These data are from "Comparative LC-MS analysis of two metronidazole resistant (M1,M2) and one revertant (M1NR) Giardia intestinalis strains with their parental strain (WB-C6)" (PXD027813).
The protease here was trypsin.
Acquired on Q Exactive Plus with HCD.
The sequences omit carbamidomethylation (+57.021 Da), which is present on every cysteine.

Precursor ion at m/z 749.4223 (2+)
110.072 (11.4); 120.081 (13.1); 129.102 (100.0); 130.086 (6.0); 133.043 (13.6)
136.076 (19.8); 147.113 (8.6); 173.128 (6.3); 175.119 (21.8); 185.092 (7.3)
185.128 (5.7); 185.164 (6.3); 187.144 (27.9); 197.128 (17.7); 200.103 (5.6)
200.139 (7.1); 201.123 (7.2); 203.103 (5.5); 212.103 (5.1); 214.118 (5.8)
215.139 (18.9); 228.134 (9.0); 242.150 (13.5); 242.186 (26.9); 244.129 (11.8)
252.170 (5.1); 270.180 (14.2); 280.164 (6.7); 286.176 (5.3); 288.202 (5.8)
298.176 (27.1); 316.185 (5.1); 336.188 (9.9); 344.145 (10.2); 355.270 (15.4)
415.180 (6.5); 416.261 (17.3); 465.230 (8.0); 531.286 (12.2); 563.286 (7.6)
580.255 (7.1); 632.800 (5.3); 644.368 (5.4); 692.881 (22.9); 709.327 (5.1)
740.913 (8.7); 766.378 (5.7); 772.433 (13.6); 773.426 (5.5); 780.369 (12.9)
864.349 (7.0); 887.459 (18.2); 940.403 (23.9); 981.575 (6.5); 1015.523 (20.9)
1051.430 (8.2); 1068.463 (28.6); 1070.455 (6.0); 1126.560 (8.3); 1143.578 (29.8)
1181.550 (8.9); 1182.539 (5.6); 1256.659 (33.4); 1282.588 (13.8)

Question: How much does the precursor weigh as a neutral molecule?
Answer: The expression (m/z − 1.00728) × 2 evaluates to 1496.830 Da.

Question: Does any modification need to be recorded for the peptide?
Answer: None.

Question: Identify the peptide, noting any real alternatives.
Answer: {"IKIQQDQLDQIR": "firm, 99%"}

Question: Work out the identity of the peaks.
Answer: y1 = 175.119, y2 = 288.202, y3 = 416.261, y4 = 531.286, y5 = 644.368, y6 = 772.433, y7 = 887.459, y8 = 1015.523, y9 = 1143.578, y10 = 1256.659, y11++ = 692.881, b2 = 242.186, b3 = 355.270, y9-H2O++ = 563.286, prec-NH3++ = 740.913

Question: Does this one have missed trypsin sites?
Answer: No cut occurred after K2, so the count is 1.

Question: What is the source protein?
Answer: Ankyrin repeat protein 1 (GL50803_0027925, A8B440, Giardia intestinalis), residues 295 to 306.

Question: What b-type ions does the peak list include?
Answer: b2 and b3.